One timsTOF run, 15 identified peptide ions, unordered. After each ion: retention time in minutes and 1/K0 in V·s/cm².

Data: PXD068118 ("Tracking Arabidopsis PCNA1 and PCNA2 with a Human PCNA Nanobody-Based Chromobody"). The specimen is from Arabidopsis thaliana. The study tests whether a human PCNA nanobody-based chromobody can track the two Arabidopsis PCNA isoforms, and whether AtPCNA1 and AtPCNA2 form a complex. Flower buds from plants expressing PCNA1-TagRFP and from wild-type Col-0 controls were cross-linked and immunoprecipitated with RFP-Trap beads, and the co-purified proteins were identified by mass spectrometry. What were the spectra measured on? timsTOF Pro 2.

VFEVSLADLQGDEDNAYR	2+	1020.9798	63.5	1.156
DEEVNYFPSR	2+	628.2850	29.0	0.917
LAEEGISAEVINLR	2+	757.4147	55.4	1.038
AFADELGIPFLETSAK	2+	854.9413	75.6	1.084
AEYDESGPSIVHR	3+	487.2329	18.3	0.816
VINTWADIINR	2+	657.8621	57.9	0.957
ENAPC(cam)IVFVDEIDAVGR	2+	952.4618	71.6	1.137
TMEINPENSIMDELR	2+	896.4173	64.7	1.093
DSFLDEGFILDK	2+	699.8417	69.3	0.985
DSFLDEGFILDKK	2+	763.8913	62.6	1.066
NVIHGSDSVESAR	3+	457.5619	13.2	0.790
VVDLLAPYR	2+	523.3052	52.2	0.866
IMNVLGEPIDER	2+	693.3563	49.2	0.994
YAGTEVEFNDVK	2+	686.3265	29.9	0.977
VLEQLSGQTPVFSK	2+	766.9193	44.5	1.032